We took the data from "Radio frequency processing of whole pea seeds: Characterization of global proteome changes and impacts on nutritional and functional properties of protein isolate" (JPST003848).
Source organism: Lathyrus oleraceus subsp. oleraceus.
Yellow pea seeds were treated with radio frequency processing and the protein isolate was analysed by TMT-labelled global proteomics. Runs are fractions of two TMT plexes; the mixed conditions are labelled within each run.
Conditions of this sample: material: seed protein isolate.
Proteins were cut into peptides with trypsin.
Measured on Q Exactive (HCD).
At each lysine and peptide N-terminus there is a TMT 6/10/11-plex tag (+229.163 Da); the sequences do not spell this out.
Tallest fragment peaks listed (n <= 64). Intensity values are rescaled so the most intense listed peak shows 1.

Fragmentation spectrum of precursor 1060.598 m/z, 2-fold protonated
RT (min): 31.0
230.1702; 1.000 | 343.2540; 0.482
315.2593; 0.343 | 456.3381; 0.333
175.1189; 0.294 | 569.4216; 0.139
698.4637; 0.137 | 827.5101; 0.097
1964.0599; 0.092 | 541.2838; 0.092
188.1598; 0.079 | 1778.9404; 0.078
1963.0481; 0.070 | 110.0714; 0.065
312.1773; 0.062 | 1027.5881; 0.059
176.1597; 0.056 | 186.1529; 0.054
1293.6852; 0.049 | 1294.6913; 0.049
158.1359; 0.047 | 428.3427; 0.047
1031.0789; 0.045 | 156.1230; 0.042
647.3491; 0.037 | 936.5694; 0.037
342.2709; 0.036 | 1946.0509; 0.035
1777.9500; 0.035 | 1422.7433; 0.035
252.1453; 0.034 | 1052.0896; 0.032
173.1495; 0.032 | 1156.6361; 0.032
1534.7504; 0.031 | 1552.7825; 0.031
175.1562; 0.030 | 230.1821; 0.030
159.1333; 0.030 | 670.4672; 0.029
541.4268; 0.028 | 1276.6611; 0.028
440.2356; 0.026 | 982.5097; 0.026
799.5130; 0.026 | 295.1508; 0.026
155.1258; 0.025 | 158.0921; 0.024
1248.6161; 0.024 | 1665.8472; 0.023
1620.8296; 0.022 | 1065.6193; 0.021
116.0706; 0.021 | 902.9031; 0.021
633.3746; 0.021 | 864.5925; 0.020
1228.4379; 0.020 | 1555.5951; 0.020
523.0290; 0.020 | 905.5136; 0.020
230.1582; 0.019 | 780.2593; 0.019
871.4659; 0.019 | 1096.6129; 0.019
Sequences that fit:
#1 ILLEEHEKETQHR (secure, 99%)
Mods: only the fixed ones
Elemental formula: C87[13C]8H156N24[15N]2O28
Intensity explained: 74%
Backbone bonds with an ion: 11 of 12
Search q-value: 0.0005
Species: Pisum sativum
Neutral mass: 2119.181 Da
Residues the ladder does not order: K8-E9
Marked peaks:
| m/z | ion |
|---|---|
| 175.12 | y1 |
| 312.18 | y2 |
| 440.24 | y3 |
| 541.28 | y4 |
| 1027.59 | y6 |
| 1156.64 | y7 |
| 1293.69 | y8 |
| 647.35 | y8^2 |
| 1777.95 | y12 |
| 343.25 | b1 |
| 456.34 | b2 |
| 569.42 | b3 |
| 698.46 | b4 |
| 827.51 | b5 |
| 158.09 | y1-NH3 |
| 295.15 | y2-NH3 |
| 1276.66 | y8-NH3 |
| 1534.75 | y10-NH3 |
| 315.26 | a1 |
| 428.34 | a2 |
| 541.43 | a3 |
| 670.47 | a4 |
| 799.51 | a5 |
| 1052.09 | prec-NH3^2 |
| 110.07 | immonium H |
| 230.17 | intact tag |
| 1294.69 | y8 isotope |